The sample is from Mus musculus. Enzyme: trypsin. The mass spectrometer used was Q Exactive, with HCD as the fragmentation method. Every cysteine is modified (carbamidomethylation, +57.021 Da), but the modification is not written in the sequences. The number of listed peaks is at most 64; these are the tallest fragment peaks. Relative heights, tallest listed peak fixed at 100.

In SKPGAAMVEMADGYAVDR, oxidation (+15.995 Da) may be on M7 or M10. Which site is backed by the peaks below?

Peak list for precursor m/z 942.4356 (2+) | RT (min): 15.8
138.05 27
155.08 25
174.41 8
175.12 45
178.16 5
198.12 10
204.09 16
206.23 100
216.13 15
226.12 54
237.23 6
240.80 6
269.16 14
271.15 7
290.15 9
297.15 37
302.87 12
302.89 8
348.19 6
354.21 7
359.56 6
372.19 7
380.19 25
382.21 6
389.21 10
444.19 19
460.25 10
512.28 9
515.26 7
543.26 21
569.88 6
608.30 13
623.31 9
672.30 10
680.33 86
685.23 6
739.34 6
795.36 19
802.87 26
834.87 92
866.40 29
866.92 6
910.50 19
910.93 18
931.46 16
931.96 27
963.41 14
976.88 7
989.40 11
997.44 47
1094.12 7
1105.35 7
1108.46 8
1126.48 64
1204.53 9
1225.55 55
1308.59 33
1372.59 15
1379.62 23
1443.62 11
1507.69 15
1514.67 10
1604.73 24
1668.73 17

The modification must be on M7, not on M10, to fit y9 at 997.44, y10 at 1126.48 and y11 at 1225.55. The site turns out to be M7: SKPGAAM[+15.9949]VEMADGYAVDR.

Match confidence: confident, 99%
Peak annotations:
ion	m/z
y16 2+	834.87
y6	680.33
y10	1126.48
y11	1225.55
internal PGA	226.12
y9	997.44
y1	175.12
internal PGAA	297.15
y12-CH4SO	1308.59
y8	866.40
y16-CH4SO 2+	802.87
internal PG	155.08
y16-CH4SO	1604.73
y13-CH4SO	1379.62
internal PGAAM[+15.9949]V	543.26
y7	795.36
internal PGAAM[+15.9949]	444.19
y16	1668.73
y12	1372.59
b2	216.13
y15-CH4SO	1507.69
y13	1443.62
y4	460.25
y14	1514.67
b2-H2O	198.12
y3	389.21
y2	290.15
b6	512.28
b12	1204.53
y5	623.31
y10-H2O	1108.46
internal KPGA	354.21
y3-NH3	372.19